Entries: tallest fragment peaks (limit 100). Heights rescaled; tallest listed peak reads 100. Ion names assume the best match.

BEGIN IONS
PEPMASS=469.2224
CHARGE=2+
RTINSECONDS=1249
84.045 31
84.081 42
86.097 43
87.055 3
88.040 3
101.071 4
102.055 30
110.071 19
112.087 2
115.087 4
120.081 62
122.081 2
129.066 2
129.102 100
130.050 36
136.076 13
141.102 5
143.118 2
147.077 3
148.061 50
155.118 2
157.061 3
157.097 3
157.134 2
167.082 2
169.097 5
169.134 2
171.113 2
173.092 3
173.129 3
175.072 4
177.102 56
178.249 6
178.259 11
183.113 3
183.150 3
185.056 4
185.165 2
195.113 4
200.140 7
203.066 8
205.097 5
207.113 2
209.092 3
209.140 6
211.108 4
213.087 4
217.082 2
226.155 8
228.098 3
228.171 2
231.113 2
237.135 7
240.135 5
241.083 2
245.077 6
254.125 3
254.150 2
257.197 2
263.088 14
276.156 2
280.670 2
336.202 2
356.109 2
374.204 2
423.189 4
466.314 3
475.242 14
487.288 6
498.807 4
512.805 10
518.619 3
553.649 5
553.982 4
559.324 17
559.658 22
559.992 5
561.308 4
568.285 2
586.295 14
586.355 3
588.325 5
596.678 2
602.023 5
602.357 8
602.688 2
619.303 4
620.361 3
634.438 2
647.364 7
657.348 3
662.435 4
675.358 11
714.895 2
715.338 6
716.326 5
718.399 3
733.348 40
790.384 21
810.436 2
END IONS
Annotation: Imm-E-H2O (84.045); Imm-L/I (86.097); Imm-N (87.055); Imm-D (88.040); Imm-E (102.055); Imm-R-NH3 (112.087); Imm-F (120.081); y1-H2O (130.050); y1 (148.061); internal SD-CO (175.072); a2 (177.102); internal SD-H2O (185.056); internal SD (203.066); b2 (205.097); y2-H2O (245.077); y2 (263.088); b4 (475.242); b5 (588.325); y5 (619.303); a6 (647.364); b6-H2O (657.348); b6 (675.358); y6-H2O (715.338); y6-NH3 (716.326); y6 (733.348); b7 (790.384)
Peptide candidates:
1. GFNRLSDE 99%
Modifications: none; Chemical formula: C39H60N12O15; Monoisotopic mass: 936.4301 Da; Precursor mass error: +0.1 ppm; Bonds covered: 6 of 7; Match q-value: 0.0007; Neutral mass: 936.430 Da

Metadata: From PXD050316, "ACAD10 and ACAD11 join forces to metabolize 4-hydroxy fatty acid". The material is from Homo sapiens. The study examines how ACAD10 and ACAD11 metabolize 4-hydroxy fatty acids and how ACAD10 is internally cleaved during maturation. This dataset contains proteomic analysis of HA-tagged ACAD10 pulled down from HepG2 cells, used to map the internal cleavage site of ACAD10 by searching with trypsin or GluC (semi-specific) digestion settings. Sample details: material: cell lysate affinity pull-down; extract: anti-HA pull-down. The proteins underwent Glu-C digestion. Instrument: Orbitrap Fusion Lumos, HCD.